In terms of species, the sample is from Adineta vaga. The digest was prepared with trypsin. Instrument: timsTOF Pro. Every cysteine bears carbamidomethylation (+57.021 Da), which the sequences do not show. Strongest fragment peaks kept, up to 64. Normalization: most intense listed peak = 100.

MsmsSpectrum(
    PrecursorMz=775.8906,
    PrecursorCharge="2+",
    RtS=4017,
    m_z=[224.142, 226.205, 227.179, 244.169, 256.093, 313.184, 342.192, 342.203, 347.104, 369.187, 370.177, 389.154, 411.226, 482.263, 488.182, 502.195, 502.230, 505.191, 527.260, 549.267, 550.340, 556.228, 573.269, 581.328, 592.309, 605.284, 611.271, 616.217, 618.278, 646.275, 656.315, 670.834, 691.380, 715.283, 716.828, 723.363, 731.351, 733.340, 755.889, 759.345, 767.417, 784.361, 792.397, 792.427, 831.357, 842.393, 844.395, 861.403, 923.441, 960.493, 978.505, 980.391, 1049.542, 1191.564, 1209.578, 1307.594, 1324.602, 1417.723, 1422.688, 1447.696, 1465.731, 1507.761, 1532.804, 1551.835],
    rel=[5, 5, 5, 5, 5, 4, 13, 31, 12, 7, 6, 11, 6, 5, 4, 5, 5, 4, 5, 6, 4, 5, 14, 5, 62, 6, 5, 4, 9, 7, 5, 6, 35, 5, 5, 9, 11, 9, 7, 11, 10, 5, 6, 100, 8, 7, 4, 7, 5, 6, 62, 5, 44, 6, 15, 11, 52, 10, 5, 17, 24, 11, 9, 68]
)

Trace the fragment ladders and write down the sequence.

Precursor (2+) at m/z 775.8906: neutral mass 1549.767 Da.

Beginning at water plus a proton (19.018), read the y ions from the C-terminus:
y2 244.169: +225.151 = a gap, perhaps K + P
y(n) 592.309: +348.140 = an unread stretch
y(n) 691.380: +99.071 = V
y(n) 792.427: +101.047 = T
y(n) 978.505: +186.078 = W
y(n) 1049.542: +71.037 = A
y(n) 1209.578: +160.036 = C(+57.02)
y(n) 1324.602: +115.024 = D
The whole peptide (MH+) lies 226.17 above the last y ion, matching perhaps L/I + L/I

With a proton (1.007) as the starting point, the b ladder from the N-terminus reads:
b2 227.179: +226.172 = perhaps L/I + L/I
b3 342.203: +115.024 = D
b4 502.230: +160.027 = C(+57.02)
b5 573.269: +71.039 = A
b6 759.345: +186.076 = W
b(n) 1307.594: +548.249 = an unread stretch
From the final b ion to the whole peptide (MH+ minus water): 225.17 = an unread stretch

Result: [226.172 Da]DCAWTV[348.140 Da][225.151 Da], incomplete where a mass is shown.

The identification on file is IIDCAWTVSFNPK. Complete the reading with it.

II accounts for the 226.172 gap (calc. 226.168).
SFN accounts for the 348.140 gap (calc. 348.143).
PK accounts for the 225.151 gap (calc. 225.148).
Total: 1549.760 Da calculated, 1549.767 Da from the precursor.

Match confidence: 99%
What each peak is:
227.18 b2
244.17 y2
342.20 b3
347.10 internal DCA
502.23 b4
573.27 b5
592.31 y5
605.28 y10^2
691.38 y6
731.35 a6
759.35 b6
792.43 y7
842.39 b7-H2O
960.49 y8-H2O
978.51 y8
1049.54 y9
1191.56 y10-H2O
1209.58 y10
1307.59 b11
1324.60 y11